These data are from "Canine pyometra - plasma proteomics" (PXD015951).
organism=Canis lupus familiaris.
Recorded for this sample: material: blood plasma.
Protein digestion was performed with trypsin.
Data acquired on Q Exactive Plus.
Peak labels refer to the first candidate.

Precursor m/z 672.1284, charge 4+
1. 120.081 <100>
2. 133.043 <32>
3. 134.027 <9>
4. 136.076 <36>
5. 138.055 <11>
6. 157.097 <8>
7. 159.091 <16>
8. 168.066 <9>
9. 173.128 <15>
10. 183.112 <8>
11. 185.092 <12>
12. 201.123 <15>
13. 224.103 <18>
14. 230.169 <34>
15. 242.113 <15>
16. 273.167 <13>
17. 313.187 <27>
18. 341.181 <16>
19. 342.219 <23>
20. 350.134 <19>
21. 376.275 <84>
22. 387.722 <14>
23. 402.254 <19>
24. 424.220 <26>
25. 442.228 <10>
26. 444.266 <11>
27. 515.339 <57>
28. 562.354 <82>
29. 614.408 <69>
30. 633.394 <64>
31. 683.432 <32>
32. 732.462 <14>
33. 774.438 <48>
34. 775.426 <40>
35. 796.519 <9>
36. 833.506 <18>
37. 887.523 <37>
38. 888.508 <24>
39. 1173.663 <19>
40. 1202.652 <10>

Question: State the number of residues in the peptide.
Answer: Length: 20 residues.

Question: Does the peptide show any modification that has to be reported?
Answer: Yes. On the peptide: a TMT 6/10/11-plex tag on the N-terminus, carbamidomethylation on C5 and a TMT 6/10/11-plex tag on K20.

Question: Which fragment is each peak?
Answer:
y1+ 376.275
y2+ 562.354
y3+ 633.394
y4+ 732.462
y5+ 833.506
b2+ 402.254
b3+ 515.339
b4+ 614.408
b5+ 774.438
b6+ 887.523
b9+ 1202.652
y2-NH3++ 273.167
GV internal 157.097
IS-CO internal 173.128
IS-H2O internal 183.112
PS internal 185.092
IS internal 201.123
PSG-H2O internal 224.103
PSG internal 242.113
PSGV internal 341.181
SDF internal 350.134
PSGVT internal 442.228
immonium F 120.081
immonium C(cam) 133.043
immonium Y 136.076
immonium W 159.091
cleaved tag 230.169

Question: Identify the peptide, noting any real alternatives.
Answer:
1) (+229.16)-ATLVC(+57.02)LISDFYPSGVTVAWK(+229.16)	0.99

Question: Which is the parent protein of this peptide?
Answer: Ig-like domain-containing protein (A0A8C0SZ77), residues 24 to 43 (other genes whose proteins hold it: 15).